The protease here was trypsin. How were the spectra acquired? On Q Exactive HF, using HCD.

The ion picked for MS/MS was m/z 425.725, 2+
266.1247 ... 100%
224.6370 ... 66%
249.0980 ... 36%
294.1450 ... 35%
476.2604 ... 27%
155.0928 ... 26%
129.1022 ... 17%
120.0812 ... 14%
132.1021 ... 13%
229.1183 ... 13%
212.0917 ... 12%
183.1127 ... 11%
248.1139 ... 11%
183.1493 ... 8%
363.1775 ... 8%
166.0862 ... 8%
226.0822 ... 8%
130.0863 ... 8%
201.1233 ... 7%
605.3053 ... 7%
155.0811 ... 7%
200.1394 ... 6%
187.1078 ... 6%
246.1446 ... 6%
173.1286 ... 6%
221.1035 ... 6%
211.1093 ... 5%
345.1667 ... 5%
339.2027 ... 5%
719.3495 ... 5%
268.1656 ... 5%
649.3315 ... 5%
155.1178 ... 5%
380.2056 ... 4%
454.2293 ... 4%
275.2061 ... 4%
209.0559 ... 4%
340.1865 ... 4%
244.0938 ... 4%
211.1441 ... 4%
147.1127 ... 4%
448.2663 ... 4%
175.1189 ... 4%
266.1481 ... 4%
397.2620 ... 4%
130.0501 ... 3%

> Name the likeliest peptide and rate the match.
HQPIENL, probable, 95%

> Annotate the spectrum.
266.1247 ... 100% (b2)
224.6370 ... 66% (?)
249.0980 ... 36% (b2-NH3)
294.1450 ... 35% (?)
476.2604 ... 27% (b4)
155.0928 ... 26% (?)
129.1022 ... 17% (?)
120.0812 ... 14% (?)
132.1021 ... 13% (y1)
229.1183 ... 13% (y2-NH3)
212.0917 ... 12% (?)
183.1127 ... 11% (?)
248.1139 ... 11% (b2-H2O)
183.1493 ... 8% (internal PI-CO)
363.1775 ... 8% (b3)
166.0862 ... 8% (?)
226.0822 ... 8% (internal EN-H2O)
130.0863 ... 8% (?)
201.1233 ... 7% (?)
605.3053 ... 7% (b5)
155.0811 ... 7% (?)
200.1394 ... 6% (?)
187.1078 ... 6% (?)
246.1446 ... 6% (y2)
173.1286 ... 6% (?)
221.1035 ... 6% (?)
211.1093 ... 5% (?)
345.1667 ... 5% (b3-H2O)
339.2027 ... 5% (internal QPI)
719.3495 ... 5% (b6)
268.1656 ... 5% (?)
649.3315 ... 5% (?)
155.1178 ... 5% (?)
380.2056 ... 4% (?)
454.2293 ... 4% (internal PIEN)
275.2061 ... 4% (?)
209.0559 ... 4% (?)
340.1865 ... 4% (internal PIE)
244.0938 ... 4% (internal EN)
211.1441 ... 4% (internal PI)
147.1127 ... 4% (?)
448.2663 ... 4% (a4)
175.1189 ... 4% (?)
266.1481 ... 4% (?)
397.2620 ... 4% (?)
130.0501 ... 3% (?)

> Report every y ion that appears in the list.
y1 and y2.

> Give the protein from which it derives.
ATP synthase peripheral stalk subunit d, mitochondrial (Atp5pd, Q9DCX2), residues 155 to 161.